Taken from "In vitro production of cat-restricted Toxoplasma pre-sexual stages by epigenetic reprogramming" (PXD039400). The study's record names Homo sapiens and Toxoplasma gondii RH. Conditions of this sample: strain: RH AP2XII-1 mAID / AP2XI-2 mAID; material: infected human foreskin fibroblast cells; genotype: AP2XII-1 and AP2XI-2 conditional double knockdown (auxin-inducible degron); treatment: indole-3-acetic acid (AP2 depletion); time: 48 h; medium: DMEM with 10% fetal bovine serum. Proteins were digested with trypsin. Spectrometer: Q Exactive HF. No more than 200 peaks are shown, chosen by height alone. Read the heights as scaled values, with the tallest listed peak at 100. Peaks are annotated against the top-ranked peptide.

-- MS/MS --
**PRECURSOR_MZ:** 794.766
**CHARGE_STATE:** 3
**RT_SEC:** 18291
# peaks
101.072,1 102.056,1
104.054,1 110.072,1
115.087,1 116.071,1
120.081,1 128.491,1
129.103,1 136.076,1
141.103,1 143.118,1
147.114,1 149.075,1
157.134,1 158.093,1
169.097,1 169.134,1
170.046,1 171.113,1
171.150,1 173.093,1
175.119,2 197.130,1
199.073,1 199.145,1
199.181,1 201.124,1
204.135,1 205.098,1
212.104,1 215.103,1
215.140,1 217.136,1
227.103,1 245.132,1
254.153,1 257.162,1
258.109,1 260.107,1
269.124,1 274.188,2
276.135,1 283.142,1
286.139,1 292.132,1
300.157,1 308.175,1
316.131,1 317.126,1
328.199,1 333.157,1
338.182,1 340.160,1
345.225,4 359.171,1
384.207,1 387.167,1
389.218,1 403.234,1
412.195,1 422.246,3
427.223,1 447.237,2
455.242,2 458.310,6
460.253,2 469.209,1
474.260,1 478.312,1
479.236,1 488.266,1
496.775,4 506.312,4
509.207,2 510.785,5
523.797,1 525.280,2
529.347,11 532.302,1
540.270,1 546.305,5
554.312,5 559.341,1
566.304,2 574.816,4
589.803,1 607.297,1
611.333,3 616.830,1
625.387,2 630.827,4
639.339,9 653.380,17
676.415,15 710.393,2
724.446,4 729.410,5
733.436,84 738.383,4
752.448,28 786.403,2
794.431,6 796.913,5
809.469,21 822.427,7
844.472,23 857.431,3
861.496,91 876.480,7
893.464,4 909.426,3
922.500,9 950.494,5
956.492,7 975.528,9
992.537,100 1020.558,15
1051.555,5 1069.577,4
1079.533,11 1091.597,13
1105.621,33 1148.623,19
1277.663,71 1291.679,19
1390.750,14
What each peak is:
ion	m/z
y1	175.119
y2	274.188
y3	345.225
y4	458.310
y5	529.347
y6	676.415
y7	733.436
y8	861.496
y9	992.537
y9 2+	496.775
y10	1105.621
y12	1291.679
b2	199.145
b5	506.312
b6	653.380
b7	752.448
b8	809.469
b10	1020.558
b10 2+	510.785
b11	1091.597
b11 2+	546.305
b12	1148.623
b12 2+	574.816
b13	1277.663
b13 2+	639.339
b14	1390.750
y1-NH3	158.093
y2-NH3	257.162
y3-NH3	328.199
y8-NH3	844.472
b12-NH3 2+	566.304
b13-NH3 2+	630.827
a2	171.150
a5	478.312
a6	625.387
internal-GI-CO	143.118
internal-GI	171.113
internal-GF	205.098
internal-PN	212.104
internal-LM-CO	217.136
internal-LM	245.132
internal-VGP	254.153
internal-AGE	258.109
internal-MQ	260.107
internal-GPN	269.124
internal-GFA	276.135
internal-PNA	283.142
internal-GEL	300.157
internal-GIH	308.175
internal-MQG	317.126
internal-QGF	333.157
internal-GPNA	340.160
internal-HFV	384.207
internal-GFAL	389.218
internal-FALA	403.234
internal-GIHF	455.242
immonium Q	101.072
immonium E	102.056
immonium M	104.054
immonium H	110.072
immonium F	120.081
Plausible peptides: {"VVGIHFVGPNAGELMQGFALAVR": 0.99}
Mods: none | Chemical formula: C109H172N30O28S | Calculated mass: 2381.2678 Da | Share of listed intensity explained: 82% | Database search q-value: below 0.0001 | Protein: Thioredoxin reductase (BN1205_093780, B6KA42) | Position in protein: 593-615 | Precursor neutral mass: 2381.276 Da